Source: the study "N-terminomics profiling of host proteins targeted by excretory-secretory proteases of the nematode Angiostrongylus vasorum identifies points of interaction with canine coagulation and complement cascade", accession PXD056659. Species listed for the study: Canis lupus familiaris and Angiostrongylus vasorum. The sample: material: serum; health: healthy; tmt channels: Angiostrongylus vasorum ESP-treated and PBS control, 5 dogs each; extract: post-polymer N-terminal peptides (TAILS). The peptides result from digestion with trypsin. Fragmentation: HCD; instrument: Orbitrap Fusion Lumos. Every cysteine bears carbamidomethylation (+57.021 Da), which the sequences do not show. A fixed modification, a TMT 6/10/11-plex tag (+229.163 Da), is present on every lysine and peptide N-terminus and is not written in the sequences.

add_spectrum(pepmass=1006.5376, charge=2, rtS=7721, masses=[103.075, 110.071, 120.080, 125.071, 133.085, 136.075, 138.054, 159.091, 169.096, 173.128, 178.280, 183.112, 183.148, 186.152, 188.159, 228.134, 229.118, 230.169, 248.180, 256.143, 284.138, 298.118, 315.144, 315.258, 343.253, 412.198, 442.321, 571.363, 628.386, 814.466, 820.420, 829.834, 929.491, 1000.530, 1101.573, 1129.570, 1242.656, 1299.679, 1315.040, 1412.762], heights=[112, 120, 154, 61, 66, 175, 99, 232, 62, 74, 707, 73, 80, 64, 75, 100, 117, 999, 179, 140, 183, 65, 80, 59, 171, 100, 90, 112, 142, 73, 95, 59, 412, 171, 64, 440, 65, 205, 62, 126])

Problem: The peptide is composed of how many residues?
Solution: 16 residues in total.

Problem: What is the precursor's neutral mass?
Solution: The value is 2011.061 Da, the product of (m/z − 1.00728) and 2.

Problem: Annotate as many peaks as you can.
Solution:
343.253	b1 +I
442.321	b2 +V
571.363	b3 +E
628.386	b4 +G
814.466	b5 +W
929.491	b6 +D
1000.530	b7 +A
1129.570	b8 +E
1242.656	b9 +I
1299.679	b10 +G
1412.762	b11 +L
228.134	y2-H2O
229.118	y2-NH3
315.258	a1
1101.573	a8
412.198	int PWQ
159.091	immonium W
230.169	tag ion

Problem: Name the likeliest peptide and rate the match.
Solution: {"IVEGWDAEIGLAPWQV": 0.99}